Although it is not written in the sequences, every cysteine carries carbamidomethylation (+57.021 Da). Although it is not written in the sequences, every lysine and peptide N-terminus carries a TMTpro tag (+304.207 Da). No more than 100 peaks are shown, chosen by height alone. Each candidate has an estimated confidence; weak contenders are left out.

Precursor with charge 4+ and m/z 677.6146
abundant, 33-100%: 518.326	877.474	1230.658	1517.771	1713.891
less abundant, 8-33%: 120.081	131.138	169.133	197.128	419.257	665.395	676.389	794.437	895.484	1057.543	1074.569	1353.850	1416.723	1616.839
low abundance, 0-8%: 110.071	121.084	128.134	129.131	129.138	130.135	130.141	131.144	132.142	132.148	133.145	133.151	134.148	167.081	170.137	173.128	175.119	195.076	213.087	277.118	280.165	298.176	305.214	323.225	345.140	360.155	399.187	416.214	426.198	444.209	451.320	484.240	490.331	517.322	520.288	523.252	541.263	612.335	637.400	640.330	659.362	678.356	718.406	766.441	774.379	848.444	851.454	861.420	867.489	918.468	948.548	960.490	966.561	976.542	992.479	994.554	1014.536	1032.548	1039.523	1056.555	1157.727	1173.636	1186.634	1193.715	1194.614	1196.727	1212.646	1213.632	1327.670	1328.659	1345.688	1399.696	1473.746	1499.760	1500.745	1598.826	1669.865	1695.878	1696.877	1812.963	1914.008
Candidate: NVFETVPVTADGVPVSDRPFTR [0.99]
Theoretical neutral mass: 2706.4302 Da; Cleavages seen: 15 of 21; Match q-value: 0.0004; Measured neutral mass: 2706.429 Da
Peak annotations: {"120.081": "Imm-F", "121.084": "Imm-F isotope", "128.134": "reporter", "129.131": "reporter", "129.138": "reporter", "130.135": "reporter", "130.141": "reporter", "131.138": "reporter", "131.144": "reporter", "132.142": "reporter", "132.148": "reporter", "133.145": "reporter", "133.151": "reporter", "134.148": "reporter", "169.133": "internal VP-CO", "170.137": "internal VP-CO isotope", "175.119": "y1", "197.128": "internal VP", "277.118": "internal FE", "280.165": "internal TVP-H2O", "298.176": "internal TVP", "305.214": "tag ion", "345.140": "internal TADG", "399.187": "internal PVSD", "419.257": "b1", "484.240": "internal PVTAD", "490.331": "a2", "518.326": "b2", "520.288": "y4", "541.263": "internal PVTADG", "637.400": "a3", "659.362": "y5-NH3", "665.395": "b3", "766.441": "a4", "794.437": "b4", "848.444": "y16-H2O++", "861.420": "y7-NH3", "867.489": "a5", "877.474": "b5-H2O", "895.484": "b5", "960.490": "y8-NH3", "966.561": "a6", "976.542": "b6-H2O", "994.554": "b6", "1056.555": "y9-H2O", "1057.543": "y9-NH3", "1074.569": "y9", "1173.636": "y10", "1212.646": "y11-H2O", "1213.632": "y11-NH3", "1230.658": "y11", "1327.670": "y12-H2O", "1328.659": "y12-NH3", "1345.688": "y12", "1399.696": "y13-NH3", "1416.723": "y13", "1499.760": "y14-H2O", "1500.745": "y14-NH3", "1517.771": "y14", "1598.826": "y15-H2O", "1616.839": "y15", "1695.878": "y16-H2O", "1696.877": "y16-NH3", "1713.891": "y16", "1812.963": "y17", "1914.008": "y18"}

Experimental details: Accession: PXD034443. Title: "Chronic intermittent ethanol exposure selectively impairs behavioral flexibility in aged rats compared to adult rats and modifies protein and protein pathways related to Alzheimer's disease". The sample was taken from Rattus norvegicus. Conditions of this sample: material: hippocampus; time: aged (70 weeks old at start); tmt mix: ethanol gavage and water gavage rats; fraction: 2. Protease used: trypsin. Mass spectrometer used: Q Exactive HF.